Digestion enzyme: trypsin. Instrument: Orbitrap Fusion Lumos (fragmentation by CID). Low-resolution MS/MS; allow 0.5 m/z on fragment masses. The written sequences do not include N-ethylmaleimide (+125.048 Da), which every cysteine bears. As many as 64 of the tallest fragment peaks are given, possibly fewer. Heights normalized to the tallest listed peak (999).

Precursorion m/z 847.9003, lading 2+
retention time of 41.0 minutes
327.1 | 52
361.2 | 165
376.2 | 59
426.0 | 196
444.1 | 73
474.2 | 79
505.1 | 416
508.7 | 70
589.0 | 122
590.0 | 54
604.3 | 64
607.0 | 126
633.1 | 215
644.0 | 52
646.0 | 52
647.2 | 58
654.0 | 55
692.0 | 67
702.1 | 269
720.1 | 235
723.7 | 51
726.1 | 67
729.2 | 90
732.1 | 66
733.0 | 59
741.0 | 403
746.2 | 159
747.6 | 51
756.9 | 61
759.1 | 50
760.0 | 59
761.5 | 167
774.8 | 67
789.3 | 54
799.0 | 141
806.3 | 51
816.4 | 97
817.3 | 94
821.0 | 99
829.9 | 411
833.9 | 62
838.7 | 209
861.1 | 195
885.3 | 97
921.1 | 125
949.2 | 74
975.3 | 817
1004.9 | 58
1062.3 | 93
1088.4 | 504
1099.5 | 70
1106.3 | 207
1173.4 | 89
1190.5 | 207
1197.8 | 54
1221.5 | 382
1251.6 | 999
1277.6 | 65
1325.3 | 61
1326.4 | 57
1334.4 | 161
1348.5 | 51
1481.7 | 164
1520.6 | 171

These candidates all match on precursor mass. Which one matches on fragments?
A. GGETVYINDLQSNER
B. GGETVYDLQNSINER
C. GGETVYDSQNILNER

A

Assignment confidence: firm, 99%
Peaks accounted for: y4 = 505.1, y5 = 633.1, y6 = 746.2, y7 = 861.1, y8 = 975.3, y9 = 1088.4, y10 = 1251.6, b5 = 444.1, b6 = 607.0, b7 = 720.1, b9 = 949.2, b10 = 1062.3, b11 = 1190.5, b14 = 1520.6, y6-NH3 = 729.2, b4-H2O = 327.1, b5-H2O = 426.0, b6-H2O = 589.0, b8-H2O = 816.4, b11-NH3 = 1173.4, a8 = 806.3, parent-H2O^2+ = 838.7, b6-H2O isotope = 590.0